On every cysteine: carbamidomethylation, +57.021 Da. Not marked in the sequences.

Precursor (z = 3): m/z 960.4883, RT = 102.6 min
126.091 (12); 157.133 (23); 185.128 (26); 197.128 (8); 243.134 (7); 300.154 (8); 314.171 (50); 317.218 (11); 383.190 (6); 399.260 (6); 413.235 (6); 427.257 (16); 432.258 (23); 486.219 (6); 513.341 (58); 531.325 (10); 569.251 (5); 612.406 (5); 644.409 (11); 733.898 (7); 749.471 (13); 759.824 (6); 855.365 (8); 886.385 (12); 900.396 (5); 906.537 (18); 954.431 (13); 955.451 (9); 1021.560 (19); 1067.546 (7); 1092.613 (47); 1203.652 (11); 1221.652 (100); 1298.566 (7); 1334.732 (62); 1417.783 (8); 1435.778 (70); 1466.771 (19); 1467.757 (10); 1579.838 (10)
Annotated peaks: 317.218 [y3] | 513.341 [y5] | 612.406 [y6] | 749.471 [y7] | 1466.771 [y13] | 733.898 [y13++] | 1579.838 [y14] | 185.128 [b2] | 314.171 [b3] | 427.257 [b4] | 399.260 [y4-NH3] | 1203.652 [y11-H2O] | 1334.732 [y12-H2O] | 1067.546 [y19-H2O++] | 157.133 [a2] | 197.128 [internal VP] | 243.134 [internal IE]
Assignment: AIEIVSDQTNDNINMEETIHVPVIGK, probability 90%
Modifications: none; Formula: C123H203N33O44S; Share of listed intensity explained: 45%; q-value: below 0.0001; Protein: LexA repressor (lexA, P65819); Protein positions: 65-90; Protein's organism: Staphylococcus aureus; Measured neutral mass: 2878.443 Da

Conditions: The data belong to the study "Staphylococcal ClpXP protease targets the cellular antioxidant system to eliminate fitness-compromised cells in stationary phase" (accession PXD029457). Taxonomy: Staphylococcus aureus. The protease here was trypsin. Instrument of acquisition: Orbitrap Fusion Lumos.